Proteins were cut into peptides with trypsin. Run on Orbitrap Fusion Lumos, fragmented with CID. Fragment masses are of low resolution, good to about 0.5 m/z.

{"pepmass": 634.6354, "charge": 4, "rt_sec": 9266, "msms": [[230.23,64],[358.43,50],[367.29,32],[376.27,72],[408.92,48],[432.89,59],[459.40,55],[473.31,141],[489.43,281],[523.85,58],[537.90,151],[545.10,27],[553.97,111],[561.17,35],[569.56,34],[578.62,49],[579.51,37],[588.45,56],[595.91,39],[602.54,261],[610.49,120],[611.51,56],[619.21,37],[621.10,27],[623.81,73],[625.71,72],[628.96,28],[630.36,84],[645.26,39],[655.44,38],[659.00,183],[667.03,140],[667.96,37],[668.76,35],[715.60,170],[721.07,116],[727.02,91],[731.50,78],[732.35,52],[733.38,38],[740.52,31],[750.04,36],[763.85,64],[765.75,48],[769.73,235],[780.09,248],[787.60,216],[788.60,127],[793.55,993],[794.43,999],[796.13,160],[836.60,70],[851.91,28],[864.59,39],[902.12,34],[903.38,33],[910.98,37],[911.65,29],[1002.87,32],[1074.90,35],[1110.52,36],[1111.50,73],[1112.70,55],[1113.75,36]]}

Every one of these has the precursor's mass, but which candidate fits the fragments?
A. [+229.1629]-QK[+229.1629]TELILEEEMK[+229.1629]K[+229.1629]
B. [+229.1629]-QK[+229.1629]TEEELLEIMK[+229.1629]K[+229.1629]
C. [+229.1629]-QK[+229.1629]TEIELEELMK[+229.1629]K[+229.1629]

The answer is B, [+229.1629]-QK[+229.1629]TEEELLEIMK[+229.1629]K[+229.1629].

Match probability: 99%
Fragment annotation:
ion	m/z
y4(2+)	489.43
b6(2+)	602.54
b9(2+)	780.09
b7(2+)	659.00
y9(2+)	796.13
b5(2+)	537.90
b4(2+)	473.31
y7(2+)	667.03
y6(2+)	610.49
b12(3+) or y12-H2O(3+)	721.07
y5(2+)	553.97
y12(3+)	727.02
prec-H2O(4+)	630.36
y8(2+)	731.50
y1	376.27
b10(2+)	836.60
y3	864.59
y11(2+)	910.98